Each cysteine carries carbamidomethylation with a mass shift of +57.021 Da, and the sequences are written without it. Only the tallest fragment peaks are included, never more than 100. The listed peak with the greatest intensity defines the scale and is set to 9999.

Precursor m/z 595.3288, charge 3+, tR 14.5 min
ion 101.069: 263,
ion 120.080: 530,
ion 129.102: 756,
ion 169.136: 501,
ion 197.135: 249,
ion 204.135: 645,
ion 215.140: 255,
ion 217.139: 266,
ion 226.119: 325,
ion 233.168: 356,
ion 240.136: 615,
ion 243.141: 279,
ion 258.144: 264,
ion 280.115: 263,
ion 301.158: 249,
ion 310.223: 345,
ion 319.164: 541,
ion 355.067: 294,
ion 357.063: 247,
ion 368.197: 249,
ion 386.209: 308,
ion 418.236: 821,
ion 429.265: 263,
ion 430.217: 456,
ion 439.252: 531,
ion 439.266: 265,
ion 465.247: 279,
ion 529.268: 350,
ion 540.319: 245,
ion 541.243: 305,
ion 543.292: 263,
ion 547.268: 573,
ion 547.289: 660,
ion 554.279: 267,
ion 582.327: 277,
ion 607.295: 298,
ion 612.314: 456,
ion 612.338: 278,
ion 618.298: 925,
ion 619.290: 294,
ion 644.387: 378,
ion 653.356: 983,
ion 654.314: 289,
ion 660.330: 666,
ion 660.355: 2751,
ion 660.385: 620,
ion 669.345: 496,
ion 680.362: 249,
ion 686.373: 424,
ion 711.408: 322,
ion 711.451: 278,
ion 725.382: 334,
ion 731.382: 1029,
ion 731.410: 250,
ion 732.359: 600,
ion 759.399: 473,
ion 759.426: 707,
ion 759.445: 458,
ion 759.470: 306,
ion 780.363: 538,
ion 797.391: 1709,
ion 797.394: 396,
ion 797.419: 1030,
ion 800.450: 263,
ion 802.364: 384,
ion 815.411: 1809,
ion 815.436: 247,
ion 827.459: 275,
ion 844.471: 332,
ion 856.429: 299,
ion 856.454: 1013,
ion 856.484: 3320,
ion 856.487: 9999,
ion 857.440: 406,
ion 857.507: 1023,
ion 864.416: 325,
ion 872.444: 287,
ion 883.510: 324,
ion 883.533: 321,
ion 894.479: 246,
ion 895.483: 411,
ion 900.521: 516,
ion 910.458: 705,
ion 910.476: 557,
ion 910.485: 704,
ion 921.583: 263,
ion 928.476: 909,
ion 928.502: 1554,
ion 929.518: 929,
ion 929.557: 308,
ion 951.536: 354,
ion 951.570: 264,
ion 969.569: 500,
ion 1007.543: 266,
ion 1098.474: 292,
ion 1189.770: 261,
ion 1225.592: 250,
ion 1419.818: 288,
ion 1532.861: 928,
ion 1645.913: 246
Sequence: EKQPFGQLPVLEVDGK
Match probability: 0.99
Could also be: none close
Modifications: none; Precursor mass error: +7.3 ppm; Cleavages seen: 10 of 15; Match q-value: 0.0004; Protein: Glutathione transferase (A0A0K0DY27); Position in protein: 47-62; Protein's organism: Strongyloides stercoralis; Neutral mass: 1782.965 Da
Peaks accounted for:
120.080 Imm-F
129.102 y1-H2O
204.135 y2
240.136 b2-H2O
258.144 b2
301.158 y3-H2O
319.164 y3
368.197 b3-H2O
386.209 b3
418.236 y4
465.247 b4-H2O
529.268 y5-H2O
540.319 y10-H2O 2+
543.292 internal PFGQL
547.268 y5
612.314 b5-H2O
653.356 internal PVLEVD
660.355 y6
669.345 b6-H2O
759.426 y7
797.394 b7-H2O
815.411 b7
856.484 y8
910.476 b8-H2O
928.476 b8
951.536 y9-H2O
969.569 y9
1007.543 b9-H2O

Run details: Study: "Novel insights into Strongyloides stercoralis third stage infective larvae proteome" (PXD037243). Organism(s): Strongyloides stercoralis. 10,000 iL3 lysed in RapiGest/TEAB with sonication; reduced (TCEP), alkylated (iodoacetamide), trypsin-digested, C18 cleanup. Micro-LC (Halo C18) and nano-LC (PepMap C18) with TripleTOF 5600+ DDA; searched with ProteinPilot/Mascot against S. stercoralis UniProt. Sample details: material: infective third-stage larvae (iL3); time: 3 days agar plate culture; extract: RapiGest SF in TEAB lysate, tryptic digest. Peptides were produced with trypsin as the protease. The mass spectrometer was TripleTOF 5600.